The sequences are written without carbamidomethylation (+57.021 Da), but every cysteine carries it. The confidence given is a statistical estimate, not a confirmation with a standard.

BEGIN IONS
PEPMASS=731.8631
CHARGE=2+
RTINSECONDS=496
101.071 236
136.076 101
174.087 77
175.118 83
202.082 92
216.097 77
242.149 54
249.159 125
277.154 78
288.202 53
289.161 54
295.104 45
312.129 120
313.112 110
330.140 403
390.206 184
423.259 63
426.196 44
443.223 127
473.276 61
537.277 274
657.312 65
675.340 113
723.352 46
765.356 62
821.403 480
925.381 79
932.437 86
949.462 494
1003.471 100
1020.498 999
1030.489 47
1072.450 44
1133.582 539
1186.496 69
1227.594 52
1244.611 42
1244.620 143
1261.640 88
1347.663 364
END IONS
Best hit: NSQLAQFHFTNR (confidence 99%)
PTMs: none; Elemental formula: C64H95N21O19; Error: +0.2 ppm; Intensity explained: 78%; Bond coverage: 9 of 11; Observed mass: 1461.712 Da; Order not shown by the fragments: N1-S2, F7-H8
Assignments:
- 175.118: y1
- 289.161: y2
- 390.206: y3
- 537.277: y4
- 821.403: y6
- 949.462: y7
- 1020.498: y8
- 1133.582: y9
- 1261.640: y10
- 202.082: b2
- 330.140: b3
- 443.223: b4
- 657.312: y5-NH3
- 932.437: y7-NH3
- 1003.471: y8-NH3
- 1244.620: y10-NH3
- 312.129: b3-H2O
- 313.112: b3-NH3
- 426.196: b4-NH3
- 174.087: a2
- 723.352: prec-NH3++
- 216.097: int. SQ
- 242.149: int. QL
- 101.071: imm. Q
Another precursor seems to contribute: LYNFCNSSCVAK (2+), giving b2 277.154, y7 765.356, y8 925.381, y9 1072.450, y10 1186.496

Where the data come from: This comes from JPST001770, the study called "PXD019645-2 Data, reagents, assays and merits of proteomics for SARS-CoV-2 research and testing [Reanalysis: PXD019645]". enzyme=trypsin. These spectra were measured on Orbitrap Fusion Lumos.